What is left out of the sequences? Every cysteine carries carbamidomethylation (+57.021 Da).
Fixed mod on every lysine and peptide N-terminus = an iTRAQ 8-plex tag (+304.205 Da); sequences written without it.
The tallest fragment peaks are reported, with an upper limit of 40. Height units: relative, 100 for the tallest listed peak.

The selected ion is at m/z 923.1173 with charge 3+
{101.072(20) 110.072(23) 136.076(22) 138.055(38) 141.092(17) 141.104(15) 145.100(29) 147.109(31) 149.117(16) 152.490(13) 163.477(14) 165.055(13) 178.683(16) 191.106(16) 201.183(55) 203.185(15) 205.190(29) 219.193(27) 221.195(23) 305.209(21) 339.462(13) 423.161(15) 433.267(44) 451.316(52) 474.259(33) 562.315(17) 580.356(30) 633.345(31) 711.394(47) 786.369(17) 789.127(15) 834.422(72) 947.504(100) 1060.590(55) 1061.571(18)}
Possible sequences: {"QEASNLLQESNCSQYMEK": 0.99}
Mods: only the fixed ones
Monoisotopic mass: 2766.3414 Da
Precursor mass error: -4.1 ppm
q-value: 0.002
Protein match: Cullin-2 (CUL2, A0A452EDL2)
Protein positions: 221-238
Residues the ladder does not order: S4-N5, Q8-Y15
Fragment ions:
| m/z | ion |
|---|---|
| 136.08 | imm Y |
| 305.21 | tag ion |
| 433.27 | b1+ |
| 451.32 | y1+ |
| 562.32 | b2+ |
| 580.36 | y2+ |
| 633.35 | b3+ |
| 711.39 | y3+ |
| 834.42 | b5+ |
| 947.50 | b6+ |
| 1060.59 | b7+ |

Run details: Sample source (organism): Capra hircus. Conditions of this sample: strain: Anhui white goat; material: ovary; itraq mix: prepubertal and pubertal ovaries. Protease: trypsin. What were the spectra measured on? Q Exactive HF.